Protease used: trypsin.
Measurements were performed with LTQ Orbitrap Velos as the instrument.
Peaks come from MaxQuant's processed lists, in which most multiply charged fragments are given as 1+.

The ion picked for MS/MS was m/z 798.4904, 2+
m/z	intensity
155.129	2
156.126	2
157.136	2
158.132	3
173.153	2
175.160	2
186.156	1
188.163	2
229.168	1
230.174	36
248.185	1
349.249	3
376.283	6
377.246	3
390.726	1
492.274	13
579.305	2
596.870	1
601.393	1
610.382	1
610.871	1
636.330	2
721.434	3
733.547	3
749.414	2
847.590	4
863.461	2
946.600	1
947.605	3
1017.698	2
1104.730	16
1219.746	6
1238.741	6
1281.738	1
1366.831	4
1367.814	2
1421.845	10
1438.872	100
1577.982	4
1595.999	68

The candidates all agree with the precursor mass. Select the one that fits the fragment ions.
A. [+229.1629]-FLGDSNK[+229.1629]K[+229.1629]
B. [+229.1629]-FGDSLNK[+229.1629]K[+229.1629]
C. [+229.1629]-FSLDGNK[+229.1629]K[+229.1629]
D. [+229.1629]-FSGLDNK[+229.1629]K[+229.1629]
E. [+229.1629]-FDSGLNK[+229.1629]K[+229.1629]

Candidate E, [+229.1629]-FDSGLNK[+229.1629]K[+229.1629]. Matching the b and y ions to the spectrum gives 7 for A, 8 for B, 7 for C, 7 for D and 12 for E.

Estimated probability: 0.99
Explained peaks:
| m/z | ion |
|---|---|
| 230.174 | cleaved tag |
| 349.249 | a1 |
| 376.283 | y1 |
| 377.246 | b1 |
| 492.274 | b2 |
| 579.305 | b3 |
| 610.382 | y7^2 |
| 610.871 | b7^2 |
| 636.330 | b4 |
| 733.547 | y2 |
| 749.414 | b5 |
| 847.590 | y3 |
| 863.461 | b6 |
| 1017.698 | y5 |
| 1104.730 | y6 |
| 1219.746 | y7 |
| 1595.999 | precursor |